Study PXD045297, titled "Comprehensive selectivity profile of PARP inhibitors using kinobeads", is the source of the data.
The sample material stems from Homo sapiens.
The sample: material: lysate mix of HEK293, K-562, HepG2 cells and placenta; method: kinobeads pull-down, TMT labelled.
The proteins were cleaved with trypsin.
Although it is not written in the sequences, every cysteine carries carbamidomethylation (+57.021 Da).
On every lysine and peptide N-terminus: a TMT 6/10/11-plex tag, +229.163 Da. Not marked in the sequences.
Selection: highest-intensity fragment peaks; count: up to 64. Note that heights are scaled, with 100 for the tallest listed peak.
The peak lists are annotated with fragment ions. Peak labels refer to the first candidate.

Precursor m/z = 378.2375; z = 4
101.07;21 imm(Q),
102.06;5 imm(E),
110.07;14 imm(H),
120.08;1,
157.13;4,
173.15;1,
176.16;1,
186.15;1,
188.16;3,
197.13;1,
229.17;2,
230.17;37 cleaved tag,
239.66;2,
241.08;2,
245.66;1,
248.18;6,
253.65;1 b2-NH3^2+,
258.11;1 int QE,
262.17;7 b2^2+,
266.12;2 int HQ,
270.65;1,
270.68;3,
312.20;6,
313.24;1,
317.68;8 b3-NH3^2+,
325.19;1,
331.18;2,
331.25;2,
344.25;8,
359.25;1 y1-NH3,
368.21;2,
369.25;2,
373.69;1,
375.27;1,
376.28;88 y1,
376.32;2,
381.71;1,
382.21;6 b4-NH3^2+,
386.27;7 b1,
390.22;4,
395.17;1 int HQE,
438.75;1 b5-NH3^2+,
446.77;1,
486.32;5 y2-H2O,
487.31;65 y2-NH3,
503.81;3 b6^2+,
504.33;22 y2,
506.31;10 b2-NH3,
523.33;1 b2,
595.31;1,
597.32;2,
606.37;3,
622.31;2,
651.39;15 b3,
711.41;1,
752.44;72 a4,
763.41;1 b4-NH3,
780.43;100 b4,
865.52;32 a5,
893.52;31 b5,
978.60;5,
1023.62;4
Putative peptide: RHQELLQK, almost certain, 99%
Mods: only the fixed ones
Molecular formula: C61[13C]8H118N18[15N]2O17
Monoisotopic mass: 1508.9193 Da
Matched intensity: 87%
Bonds covered: 7 of 7
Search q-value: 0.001
Protein match: Inner centromere protein (INCENP, Q9NQS7)
Protein positions: 659-666
Measured neutral mass: 1508.921 Da
Order taken from the database: none